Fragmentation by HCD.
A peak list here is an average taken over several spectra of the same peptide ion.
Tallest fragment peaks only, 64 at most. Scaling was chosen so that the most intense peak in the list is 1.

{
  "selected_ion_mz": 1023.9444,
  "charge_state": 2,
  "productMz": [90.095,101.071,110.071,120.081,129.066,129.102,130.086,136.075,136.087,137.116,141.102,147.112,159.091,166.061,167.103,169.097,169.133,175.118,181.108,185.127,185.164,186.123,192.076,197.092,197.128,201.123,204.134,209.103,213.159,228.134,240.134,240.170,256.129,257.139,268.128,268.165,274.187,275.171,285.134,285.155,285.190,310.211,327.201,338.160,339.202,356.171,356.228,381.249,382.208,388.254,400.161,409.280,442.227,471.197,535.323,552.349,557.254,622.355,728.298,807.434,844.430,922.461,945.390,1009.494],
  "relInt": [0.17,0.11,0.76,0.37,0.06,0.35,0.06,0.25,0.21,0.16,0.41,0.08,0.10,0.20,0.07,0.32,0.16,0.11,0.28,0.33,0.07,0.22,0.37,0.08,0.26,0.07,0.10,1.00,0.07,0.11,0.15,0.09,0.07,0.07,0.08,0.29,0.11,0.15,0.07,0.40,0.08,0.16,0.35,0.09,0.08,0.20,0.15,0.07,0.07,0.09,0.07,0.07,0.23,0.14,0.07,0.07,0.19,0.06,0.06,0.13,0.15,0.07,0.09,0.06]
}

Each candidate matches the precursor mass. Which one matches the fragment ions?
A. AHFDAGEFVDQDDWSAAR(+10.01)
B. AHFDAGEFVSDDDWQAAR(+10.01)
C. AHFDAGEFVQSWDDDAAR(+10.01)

Selected: C, AHFDAGEFVQSWDDDAAR(+10.01). Matches (b and y ions) = 6 for A, 6 for B and 9 for C.

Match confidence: 0.99
Peak identities: 185.13 (y1), 327.20 (y3), 442.23 (y4), 557.25 (y5), 945.39 (y8), 209.10 (b2), 356.17 (b3), 471.20 (b4), 728.30 (b7), 338.16 (b3-H2O), 181.11 (a2), 400.16 (int(HFD)), 101.07 (immonium Q), 110.07 (immonium H), 120.08 (immonium F), 159.09 (immonium W)